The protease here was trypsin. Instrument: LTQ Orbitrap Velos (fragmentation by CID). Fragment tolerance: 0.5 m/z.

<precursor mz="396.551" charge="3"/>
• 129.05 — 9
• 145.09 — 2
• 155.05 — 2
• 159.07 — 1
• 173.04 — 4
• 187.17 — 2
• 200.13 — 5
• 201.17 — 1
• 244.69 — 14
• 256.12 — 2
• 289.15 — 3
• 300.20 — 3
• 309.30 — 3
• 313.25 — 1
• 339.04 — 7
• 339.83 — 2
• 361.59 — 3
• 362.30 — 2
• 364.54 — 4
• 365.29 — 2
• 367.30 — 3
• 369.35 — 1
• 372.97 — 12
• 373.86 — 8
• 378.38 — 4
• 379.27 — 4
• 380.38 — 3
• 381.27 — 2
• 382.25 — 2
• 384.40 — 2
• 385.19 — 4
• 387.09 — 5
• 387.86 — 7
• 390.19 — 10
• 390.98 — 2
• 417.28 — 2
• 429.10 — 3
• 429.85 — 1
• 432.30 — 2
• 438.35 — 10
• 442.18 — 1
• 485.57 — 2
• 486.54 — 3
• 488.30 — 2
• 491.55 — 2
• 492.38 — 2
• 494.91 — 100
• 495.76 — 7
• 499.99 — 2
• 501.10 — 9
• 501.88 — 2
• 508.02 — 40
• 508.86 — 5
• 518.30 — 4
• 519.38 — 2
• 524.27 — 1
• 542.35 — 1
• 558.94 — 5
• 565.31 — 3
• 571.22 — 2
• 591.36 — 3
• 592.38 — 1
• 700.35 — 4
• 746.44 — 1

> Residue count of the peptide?
Residue count: 10.

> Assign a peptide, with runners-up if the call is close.
AKLEEEAKNR [almost certain]

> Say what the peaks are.
200.13 is b2, 244.69 is y4²⁺, 289.15 is y2, 309.30 is y5²⁺, 372.97 is y9³⁺, 417.28 is y3, 438.35 is y7²⁺, 494.91 is y8²⁺, 558.94 is y9²⁺, 700.35 is b6

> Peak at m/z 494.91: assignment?
That's y8²⁺ at m/z 494.91, in other words the last 8 residues (LEEEAKNR), charge 2+.

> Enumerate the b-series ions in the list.
b2 and b6.